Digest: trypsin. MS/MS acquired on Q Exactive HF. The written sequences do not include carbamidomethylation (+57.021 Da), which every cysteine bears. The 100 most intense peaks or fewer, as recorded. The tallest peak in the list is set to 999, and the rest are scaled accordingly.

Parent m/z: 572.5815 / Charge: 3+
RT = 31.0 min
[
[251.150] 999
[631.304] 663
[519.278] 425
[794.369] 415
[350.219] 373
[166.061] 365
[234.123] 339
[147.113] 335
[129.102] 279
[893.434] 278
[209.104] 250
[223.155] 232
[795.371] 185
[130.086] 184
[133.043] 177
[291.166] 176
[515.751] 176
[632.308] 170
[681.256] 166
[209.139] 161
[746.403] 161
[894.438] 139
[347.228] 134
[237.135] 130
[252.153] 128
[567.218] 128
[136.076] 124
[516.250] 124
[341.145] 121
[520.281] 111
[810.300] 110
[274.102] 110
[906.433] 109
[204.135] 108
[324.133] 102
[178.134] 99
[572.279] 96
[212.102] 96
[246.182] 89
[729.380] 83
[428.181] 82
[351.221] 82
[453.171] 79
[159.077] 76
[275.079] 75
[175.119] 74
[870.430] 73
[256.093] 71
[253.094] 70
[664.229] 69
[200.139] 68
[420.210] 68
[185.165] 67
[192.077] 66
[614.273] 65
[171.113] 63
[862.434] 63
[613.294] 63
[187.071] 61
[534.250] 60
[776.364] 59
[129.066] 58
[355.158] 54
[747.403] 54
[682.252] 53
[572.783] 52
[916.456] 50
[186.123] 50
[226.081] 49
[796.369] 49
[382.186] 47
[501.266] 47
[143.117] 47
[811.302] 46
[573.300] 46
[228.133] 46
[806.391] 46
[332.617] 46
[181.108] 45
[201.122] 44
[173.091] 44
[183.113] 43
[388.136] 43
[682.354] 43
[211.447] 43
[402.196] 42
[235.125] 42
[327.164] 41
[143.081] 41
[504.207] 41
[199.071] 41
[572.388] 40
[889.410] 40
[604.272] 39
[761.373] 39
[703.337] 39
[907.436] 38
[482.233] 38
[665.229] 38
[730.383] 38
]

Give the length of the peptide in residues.
15 residues in total.

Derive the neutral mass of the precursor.
Result 1714.723 Da; calc: (m/z − 1.00728) × 3.

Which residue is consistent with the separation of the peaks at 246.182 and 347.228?
Between the peaks lies a gap of 101.046, matching threonine (T), for which the residue mass is 101.048.

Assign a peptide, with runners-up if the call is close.
AHDENNECNIGDTVK
Chance of being right: 0.99

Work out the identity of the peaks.
y1 147.113
y2 246.182
y3 347.228
y5 519.278
y7 746.403
y8 906.433
b2 209.104
b3 324.133
b4 453.171
b5 567.218
b6 681.256
b7 810.300
y1-H2O 129.102
y1-NH3 130.086
y5-H2O 501.266
y7-NH3 729.380
y8-NH3 889.410
b6-NH3 664.229
b6-NH3++ 332.617
a2 181.108
internal-GDT-H2O 256.093
internal-GDT 274.102
imm(C(cam)) 133.043
y5 13C 520.281
b6-NH3 13C 665.229
y7-NH3 13C 730.383
y7 13C 747.403
b7 13C 811.302
y8 13C 907.436

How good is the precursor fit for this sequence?
Calculation gives m/z 572.5812, hence an error of +0.6 ppm.